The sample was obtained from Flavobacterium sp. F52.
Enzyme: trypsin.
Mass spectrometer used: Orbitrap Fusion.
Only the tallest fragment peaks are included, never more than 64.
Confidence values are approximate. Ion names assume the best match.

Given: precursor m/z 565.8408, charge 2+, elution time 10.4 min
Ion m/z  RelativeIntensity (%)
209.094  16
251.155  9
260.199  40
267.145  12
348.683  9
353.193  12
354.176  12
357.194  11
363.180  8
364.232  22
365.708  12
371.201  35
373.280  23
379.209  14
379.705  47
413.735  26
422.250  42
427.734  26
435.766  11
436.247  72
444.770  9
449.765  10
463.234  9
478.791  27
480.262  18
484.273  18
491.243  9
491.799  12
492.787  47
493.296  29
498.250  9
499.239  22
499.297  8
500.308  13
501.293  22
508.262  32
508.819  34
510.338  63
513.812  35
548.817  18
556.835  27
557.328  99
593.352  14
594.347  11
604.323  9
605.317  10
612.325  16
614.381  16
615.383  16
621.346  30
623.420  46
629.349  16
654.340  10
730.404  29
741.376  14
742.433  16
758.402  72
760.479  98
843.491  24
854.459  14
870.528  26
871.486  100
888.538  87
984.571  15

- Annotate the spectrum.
  y2: 260.199
y3: 373.280
y4: 510.338
y5: 623.420
y6: 760.479
y7: 888.538
y7^2: 444.770
y8^2: 508.819
b3: 371.201
b4: 508.262
b5: 621.346
b6: 758.402
b6^2: 379.705
b7: 871.486
b7^2: 436.247
b8: 984.571
b8^2: 492.787
y8-NH3^2: 500.308
b3-H2O: 353.193
b3-NH3: 354.176
b5-NH3: 604.323
b6-NH3: 741.376
b7-NH3: 854.459
b7-NH3^2: 427.734
b8-NH3^2: 484.273
a4: 480.262
a5: 593.352
a6: 730.404
a7: 843.491
precursor-H2O^2: 556.835
precursor-NH3^2: 557.328
internal-LHI: 364.232
internal-QHL: 379.209
internal-HLHI: 501.293

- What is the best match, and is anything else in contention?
  NKQHLHIIK
Confidence: 99%

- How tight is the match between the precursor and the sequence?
  Calculated m/z: 565.8433; error: -4.4 ppm.

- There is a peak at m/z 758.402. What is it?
  Peak m/z 758.402 -> b6: the first 6 residues (NKQHLH), charge 1+.

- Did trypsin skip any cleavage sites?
  The count is 1, after K2.